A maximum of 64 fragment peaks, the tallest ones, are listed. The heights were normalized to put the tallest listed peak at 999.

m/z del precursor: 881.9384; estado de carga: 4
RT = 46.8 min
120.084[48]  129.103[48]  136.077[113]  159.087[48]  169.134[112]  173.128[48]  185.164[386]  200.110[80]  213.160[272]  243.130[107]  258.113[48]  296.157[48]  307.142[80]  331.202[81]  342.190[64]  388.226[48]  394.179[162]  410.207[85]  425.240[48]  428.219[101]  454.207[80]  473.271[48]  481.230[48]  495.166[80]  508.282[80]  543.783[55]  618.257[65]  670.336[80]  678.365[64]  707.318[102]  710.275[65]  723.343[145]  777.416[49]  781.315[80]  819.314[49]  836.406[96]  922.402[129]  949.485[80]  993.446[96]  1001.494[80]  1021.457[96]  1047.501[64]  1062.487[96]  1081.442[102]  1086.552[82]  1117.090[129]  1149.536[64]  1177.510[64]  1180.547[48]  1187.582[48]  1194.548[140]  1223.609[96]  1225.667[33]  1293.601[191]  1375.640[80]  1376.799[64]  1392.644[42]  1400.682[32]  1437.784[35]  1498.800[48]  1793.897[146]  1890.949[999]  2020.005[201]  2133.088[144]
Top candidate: LVYSDESQASNVVIEPPVC(cam)TLHHILSELSC(cam)K
How sure: 0.99
Molecular formula: C153H246N40O51S2
Calculated monoisotopic mass: 3523.7327 Da
Explained intensity: 65%
Backbone bonds with an ion: 17 of 30
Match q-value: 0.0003
Fragment annotation: 129.103 = y1-H2O, 136.077 = imm(Y), 185.164 = a2, 213.160 = b2, 307.142 = y2, 394.179 = y3, 410.207 = y7-NH3(2+), 454.207 = int. PPVC(cam), 543.783 = y9(2+), 707.318 = b6, 723.343 = y6, 836.406 = y7, 922.402 = b8, 949.485 = y8, 993.446 = b9, 1001.494 = y17-H2O(2+), 1062.487 = b10-H2O, 1086.552 = y9, 1177.510 = b11-NH3, 1194.548 = b11, 1223.609 = y10, 1293.601 = b12, 1375.640 = b13-NH3, 1392.644 = b13, 1400.682 = y25-H2O(2+), 1793.897 = y15, 1890.949 = y16, 2020.005 = y17, 2133.088 = y18

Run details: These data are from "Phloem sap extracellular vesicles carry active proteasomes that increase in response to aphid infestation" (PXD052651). Species of origin: Cucumis melo var. momordica. Conditions of this sample: material: phloem sap extracellular vesicles. Digest: trypsin. Mass spectrometer used: TripleTOF 5600.